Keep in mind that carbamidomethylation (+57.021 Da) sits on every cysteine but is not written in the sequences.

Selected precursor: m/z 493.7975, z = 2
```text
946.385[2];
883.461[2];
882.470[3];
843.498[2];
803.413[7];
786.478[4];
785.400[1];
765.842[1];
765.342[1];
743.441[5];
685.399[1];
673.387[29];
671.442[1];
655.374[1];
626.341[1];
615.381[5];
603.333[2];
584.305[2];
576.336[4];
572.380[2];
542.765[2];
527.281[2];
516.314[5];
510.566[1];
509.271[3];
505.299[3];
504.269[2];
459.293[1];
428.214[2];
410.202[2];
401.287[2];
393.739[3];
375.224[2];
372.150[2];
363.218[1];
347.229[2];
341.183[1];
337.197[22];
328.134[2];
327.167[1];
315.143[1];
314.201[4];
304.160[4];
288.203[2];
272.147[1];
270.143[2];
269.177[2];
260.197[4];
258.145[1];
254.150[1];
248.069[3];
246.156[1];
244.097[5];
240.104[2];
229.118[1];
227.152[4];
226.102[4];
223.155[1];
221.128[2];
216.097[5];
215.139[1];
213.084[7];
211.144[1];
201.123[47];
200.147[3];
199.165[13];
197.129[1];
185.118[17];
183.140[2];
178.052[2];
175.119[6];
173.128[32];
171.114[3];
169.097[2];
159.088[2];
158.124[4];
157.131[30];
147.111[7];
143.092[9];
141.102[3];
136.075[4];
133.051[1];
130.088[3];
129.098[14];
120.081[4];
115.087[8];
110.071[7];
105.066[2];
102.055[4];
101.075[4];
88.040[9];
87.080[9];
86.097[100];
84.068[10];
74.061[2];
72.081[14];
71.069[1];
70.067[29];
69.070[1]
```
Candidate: SLLPASATVK (very strong, 99%)
Calculated monoisotopic mass: 985.5808 Da | Mass error: -0.4 ppm | Matched intensity: 51% | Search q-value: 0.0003 | Source protein: Pectin acetylesterase (GSMUA_47580.1, A0A804JT64) | Protein positions: 224-233 | Measured neutral mass: 985.580 Da
Labelled peaks: 70.067 [imm. P], 71.069 [imm. P isotope], 72.081 [imm. V], 74.061 [imm. T], 86.097 [imm. L/I], 130.088 [y1-NH3], 141.102 [internal-PA-CO], 147.111 [y1], 169.097 [internal-PA], 173.128 [a2], 201.123 [b2], 211.144 [internal-LP], 327.167 [internal-PASA], 337.197 [y7 2+], 347.229 [y3], 393.739 [y8 2+], 428.214 [internal-PASAT], 505.299 [y5], 527.281 [internal-PASATV], 576.336 [y6], 655.374 [y7-H2O], 673.387 [y7], 786.478 [y8]

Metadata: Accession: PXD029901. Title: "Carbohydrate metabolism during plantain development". Species of origin: Musa AAB Group. Recorded for this sample: material: fruit pulp; extract: phenol extraction, ammonium acetate precipitation, tryptic digest. Proteins were proteolysed with trypsin. Data were collected on Q Exactive.